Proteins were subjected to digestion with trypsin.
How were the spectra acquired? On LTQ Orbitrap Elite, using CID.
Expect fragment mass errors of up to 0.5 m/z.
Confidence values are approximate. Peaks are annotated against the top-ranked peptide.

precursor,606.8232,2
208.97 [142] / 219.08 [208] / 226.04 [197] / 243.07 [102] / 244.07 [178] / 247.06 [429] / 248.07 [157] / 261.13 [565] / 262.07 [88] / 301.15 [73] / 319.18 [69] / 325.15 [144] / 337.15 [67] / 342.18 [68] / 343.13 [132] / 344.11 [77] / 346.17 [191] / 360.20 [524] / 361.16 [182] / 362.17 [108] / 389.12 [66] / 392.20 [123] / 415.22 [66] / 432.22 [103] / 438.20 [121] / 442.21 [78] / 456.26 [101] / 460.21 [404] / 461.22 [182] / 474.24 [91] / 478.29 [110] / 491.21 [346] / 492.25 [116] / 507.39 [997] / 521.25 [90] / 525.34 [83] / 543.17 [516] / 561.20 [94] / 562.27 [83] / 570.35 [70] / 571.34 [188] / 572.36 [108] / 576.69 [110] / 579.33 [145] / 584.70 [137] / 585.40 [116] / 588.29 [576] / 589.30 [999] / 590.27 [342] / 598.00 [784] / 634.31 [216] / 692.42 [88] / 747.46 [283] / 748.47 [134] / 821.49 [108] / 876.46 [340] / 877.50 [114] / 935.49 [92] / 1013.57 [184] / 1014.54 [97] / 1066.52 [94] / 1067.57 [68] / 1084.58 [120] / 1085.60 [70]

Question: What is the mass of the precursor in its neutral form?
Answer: Subtract 1.00728 from the m/z and multiply the result by 2: 1211.632 Da.

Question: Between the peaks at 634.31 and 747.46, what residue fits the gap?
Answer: The observed gap, 113.15, agrees with the residue mass of leucine or isoleucine (L/I), 113.08.

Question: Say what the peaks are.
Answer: y3 +NMK = 392.20, y4 +E = 521.25, y5 +I = 634.31, y6 +I = 747.46, y7 +E = 876.46, y8 +H = 1013.57, y8 2+ = 507.39, y9 +A = 1084.58, y9 2+ = 543.17, b3 +KAH = 337.15, b5 +EI = 579.33, b6 +I = 692.42, b7 +E = 821.49, b8 +N = 935.49, b9 +M = 1066.52, y2-NH3 = 261.13, b3-H2O = 319.18, a4 = 438.20, precursor-H2O 2+ = 598.00, y6 iso1 = 748.47, y7 iso1 = 877.50, y8 iso1 = 1014.54, y9 iso1 = 1085.60

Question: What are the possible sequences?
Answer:
1. KAHEIIENMK	very strong

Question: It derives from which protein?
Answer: Iron complex transport system substrate-binding protein (HNR31_000026, A0A7V9Z3A2), residues 176 to 185.